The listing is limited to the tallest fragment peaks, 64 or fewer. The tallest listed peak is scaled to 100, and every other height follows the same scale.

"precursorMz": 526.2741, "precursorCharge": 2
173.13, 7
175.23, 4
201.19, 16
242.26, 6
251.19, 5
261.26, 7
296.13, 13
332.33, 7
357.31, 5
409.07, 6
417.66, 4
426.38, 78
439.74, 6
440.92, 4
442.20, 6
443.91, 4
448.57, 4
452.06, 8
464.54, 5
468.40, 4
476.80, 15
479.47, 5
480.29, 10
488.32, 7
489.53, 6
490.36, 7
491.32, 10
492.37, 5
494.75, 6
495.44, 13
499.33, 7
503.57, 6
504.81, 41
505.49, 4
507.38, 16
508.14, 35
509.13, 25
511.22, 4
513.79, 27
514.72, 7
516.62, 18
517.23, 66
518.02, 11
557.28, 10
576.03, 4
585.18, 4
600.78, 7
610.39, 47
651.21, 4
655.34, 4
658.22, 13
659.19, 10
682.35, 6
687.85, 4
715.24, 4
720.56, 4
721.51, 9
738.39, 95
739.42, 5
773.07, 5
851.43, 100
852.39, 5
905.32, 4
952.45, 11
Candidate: VTIQDYAGGK, probability 99%
Elemental formula: C46H74N12O16
Backbone bonds with an ion: 7 of 9
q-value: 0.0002
Peaks accounted for: y3 = 261.26, y4 = 332.33, y5 = 495.44, y6 = 610.39, y7 = 738.39, y8 = 851.43, y8++ = 426.38, y9 = 952.45, y9++ = 476.80, b2 = 201.19, b4 = 442.20, b5 = 557.28, y7-NH3 = 721.51, b3-H2O = 296.13, a2 = 173.13, prec-H2O++ = 517.23, y7 isotope = 739.42, y8 isotope = 852.39

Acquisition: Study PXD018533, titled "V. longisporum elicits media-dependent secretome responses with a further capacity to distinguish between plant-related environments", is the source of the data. Sample from Verticillium longisporum. Sample conditions: strain: Vl43; material: culture supernatant (exoproteome); medium: simulated xylem medium; time: 4 days in test medium after 4 days pre-culture. Cleavage enzyme: trypsin. The mass spectrometer used was LTQ Orbitrap Velos, with CID as the fragmentation method. Fragment masses are of low resolution, good to about 0.5 m/z.